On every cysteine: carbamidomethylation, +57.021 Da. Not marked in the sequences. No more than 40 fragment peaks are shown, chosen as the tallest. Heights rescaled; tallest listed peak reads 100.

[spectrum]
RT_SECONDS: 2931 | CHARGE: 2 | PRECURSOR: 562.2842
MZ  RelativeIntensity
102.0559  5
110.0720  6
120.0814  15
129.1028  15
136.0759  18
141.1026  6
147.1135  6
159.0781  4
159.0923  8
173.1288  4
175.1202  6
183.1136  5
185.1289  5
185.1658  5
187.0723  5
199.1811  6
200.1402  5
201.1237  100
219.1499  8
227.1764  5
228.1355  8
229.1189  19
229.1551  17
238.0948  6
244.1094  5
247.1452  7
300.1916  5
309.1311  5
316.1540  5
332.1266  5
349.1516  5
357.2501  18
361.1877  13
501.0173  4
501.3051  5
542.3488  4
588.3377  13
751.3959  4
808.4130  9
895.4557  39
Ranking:
1. DISGYSGSPLK	99%
Modifications: none
Molecular formula: C49H78N12O18
Matched intensity: 56%
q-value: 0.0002
Labelled peaks: 147.1135 [y1], 357.2501 [y3], 501.3051 [y5], 588.3377 [y6], 751.3959 [y7], 895.4557 [y9], 229.1189 [b2], 316.1540 [b3], 129.1028 [y1-H2O], 201.1237 [a2], 136.0759 [imm Y]

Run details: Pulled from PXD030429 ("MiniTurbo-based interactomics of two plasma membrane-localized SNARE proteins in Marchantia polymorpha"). Material from Marchantia polymorpha was analysed. Proteolysis: trypsin. Peptides were fragmented with HCD and the spectra were recorded on Q Exactive.